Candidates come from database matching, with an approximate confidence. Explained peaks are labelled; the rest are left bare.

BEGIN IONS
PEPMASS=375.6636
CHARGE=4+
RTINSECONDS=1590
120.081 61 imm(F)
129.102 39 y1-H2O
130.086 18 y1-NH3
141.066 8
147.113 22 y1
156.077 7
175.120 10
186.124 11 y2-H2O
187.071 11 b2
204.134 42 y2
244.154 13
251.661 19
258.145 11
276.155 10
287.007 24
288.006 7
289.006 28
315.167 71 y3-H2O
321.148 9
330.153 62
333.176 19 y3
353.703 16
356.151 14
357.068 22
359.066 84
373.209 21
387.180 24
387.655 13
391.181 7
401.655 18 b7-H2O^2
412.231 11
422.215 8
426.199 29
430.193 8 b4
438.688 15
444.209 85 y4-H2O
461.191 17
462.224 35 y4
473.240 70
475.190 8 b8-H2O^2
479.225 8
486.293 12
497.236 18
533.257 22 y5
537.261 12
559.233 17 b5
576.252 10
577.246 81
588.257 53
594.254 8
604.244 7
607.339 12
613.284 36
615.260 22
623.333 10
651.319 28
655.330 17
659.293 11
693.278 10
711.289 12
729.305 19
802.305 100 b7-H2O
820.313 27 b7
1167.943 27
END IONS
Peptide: ADDKETC[+57.0215]FAEEGK
How sure: very strong, 99%
Molecular formula: C61H94N16O26S; Theoretical neutral mass: 1498.6246 Da; Backbone bonds with an ion: 9 of 12; Protein match: Albumin (ALB, P02768); Position in protein: 585-597

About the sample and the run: This one is from Homo sapiens. Conditions of this sample: material: synovial tissue biopsy; clinical group: rheumatoid arthritis, myeloid pathotype; treatment: none (treatment-naive); extract: total proteome. The enzyme used for digestion was trypsin. MS used: Q Exactive.